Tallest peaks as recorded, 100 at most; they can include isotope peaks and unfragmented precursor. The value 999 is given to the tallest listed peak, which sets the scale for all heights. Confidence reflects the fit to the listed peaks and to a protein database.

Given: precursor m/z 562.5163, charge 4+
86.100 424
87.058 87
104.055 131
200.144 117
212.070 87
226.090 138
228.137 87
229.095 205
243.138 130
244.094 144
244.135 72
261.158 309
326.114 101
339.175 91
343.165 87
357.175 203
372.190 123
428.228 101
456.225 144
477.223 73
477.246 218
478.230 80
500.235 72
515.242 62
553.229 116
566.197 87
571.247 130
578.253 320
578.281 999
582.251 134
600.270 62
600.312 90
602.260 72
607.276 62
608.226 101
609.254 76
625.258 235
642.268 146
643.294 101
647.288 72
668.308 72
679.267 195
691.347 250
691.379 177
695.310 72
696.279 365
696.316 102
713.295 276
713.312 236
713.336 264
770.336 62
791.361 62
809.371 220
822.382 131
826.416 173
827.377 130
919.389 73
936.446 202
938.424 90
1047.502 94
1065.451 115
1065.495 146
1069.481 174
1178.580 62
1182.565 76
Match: NNNIDAAIENIENMLTSENK
P(correct): 99%
Theoretical neutral mass: 2246.0485 Da | Share of listed intensity explained: 49% | Bonds covered: 11 of 19 | From protein: Leucine-rich PPR motif-containing protein, mitochondrial (LRPPRC, P42704) | Taxon: Homo sapiens | Neutral mass: 2246.036 Da | Order not fixed by the main ion series: N3-I4, E9-N10, N13-L15, S17-E18, N19-K20
Assigned peaks: 578.281 -> y5, 261.158 -> y2, 713.312 -> b7, 625.258 -> b6-NH3, 809.371 -> b8-NH3, 229.095 -> b2, 357.175 -> internal IEN, 936.446 -> y8, 1069.481 -> b10, 826.416 -> b8, 1065.495 -> y9, 244.094 -> internal EN, 456.225 -> b4, 104.055 -> imm(M), 571.247 -> b5, 372.190 -> y3-H2O, 553.229 -> b5-H2O, 326.114 -> b3-NH3, 428.228 -> a4, 1047.502 -> y9-H2O, 938.424 -> b9-NH3, 212.070 -> b2-NH3, 228.137 -> internal NI, 343.165 -> internal NID, 1182.565 -> b11, 477.223 -> y4, 244.135 -> y2-NH3, 695.310 -> b7-H2O, 1178.580 -> y10

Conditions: Biological source: Homo sapiens. Experimental condition: strain: 201B7 induced pluripotent stem cell line (passage 32); material: cell lysate tryptic digest. The digestion used trypsin. Acquisition instrument: TripleTOF 5600.